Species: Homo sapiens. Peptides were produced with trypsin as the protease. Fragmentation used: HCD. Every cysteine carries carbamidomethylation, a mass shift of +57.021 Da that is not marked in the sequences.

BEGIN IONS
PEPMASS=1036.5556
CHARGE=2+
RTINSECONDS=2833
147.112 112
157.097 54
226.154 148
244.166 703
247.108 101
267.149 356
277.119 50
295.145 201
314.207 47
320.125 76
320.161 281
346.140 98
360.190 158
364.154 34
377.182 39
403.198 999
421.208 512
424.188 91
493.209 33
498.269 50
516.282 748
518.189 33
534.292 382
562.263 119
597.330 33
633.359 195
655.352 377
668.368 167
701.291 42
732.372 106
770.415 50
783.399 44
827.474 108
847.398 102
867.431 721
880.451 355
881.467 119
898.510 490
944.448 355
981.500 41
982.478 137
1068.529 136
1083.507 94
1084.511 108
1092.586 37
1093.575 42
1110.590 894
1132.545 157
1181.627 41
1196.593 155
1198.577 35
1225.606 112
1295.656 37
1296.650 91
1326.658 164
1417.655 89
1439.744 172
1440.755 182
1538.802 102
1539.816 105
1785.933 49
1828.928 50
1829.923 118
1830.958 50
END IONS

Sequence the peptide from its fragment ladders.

The neutral mass calculated from the precursor m/z 1036.5556 and charge 2+ is 2071.097 Da.

y series, read from the C-terminus, beginning at water plus a proton (19.018):
y1 147.112: +128.094 = K
y2 244.166: +97.054 = P
y? 827.474: +583.308 = unidentified residues
y? 898.510: +71.036 = A
y? 1110.590: +212.080 = perhaps D + P (order unknown)
y? 1225.606: +115.016 = D
y? 1326.658: +101.052 = T
y? 1439.744: +113.086 = L/I
y? 1538.802: +99.058 = V
How far from the last y ion to MH+? 533.30 = unidentified residues

b series, read from the N-terminus, beginning at a proton (1.007):
b? 157.097: +156.090 = perhaps R, or G + V (order unknown)
b? 320.161: +163.064 = Y
b? 421.208: +101.047 = T
b? 534.292: +113.084 = L/I
b? 633.359: +99.067 = V
b? 1828.928: +1195.569 = unidentified residues
What remains between the final b ion and the whole peptide (MH+, less water)? 225.17 = perhaps K + P (order unknown)

The steps fix [156.090]YTLVLTD[212.080]A[583.308]PK, where a mass stands for residues that they leave open. Read L as L or I.

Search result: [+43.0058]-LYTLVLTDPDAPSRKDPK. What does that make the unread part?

[+43.0058]-L weighs 156.090, for the gap of 156.090.
PD weighs 212.080, for the gap of 212.080.
PSRKD weighs 583.308, for the gap of 583.308.
Whole peptide: calculated 2071.095 Da, measured 2071.097.

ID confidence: secure
Fragment matches:
  147.11 y1
  244.17 y2
  827.47 y7
  898.51 y8
  1110.59 y10
  1225.61 y11
  1326.66 y12
  1439.74 y13
  1538.80 y14
  157.10 b1
  320.16 b2
  421.21 b3
  534.29 b4
  633.36 b5
  1828.93 b16
  226.15 y2-H2O
  881.47 y8-NH3
  498.27 y9-H2O++
  1092.59 y10-H2O
  1093.58 y10-NH3
  403.20 b3-H2O
  516.28 b4-H2O
  314.21 internal TLV
  1440.76 y13 isotope
  1539.82 y14 isotope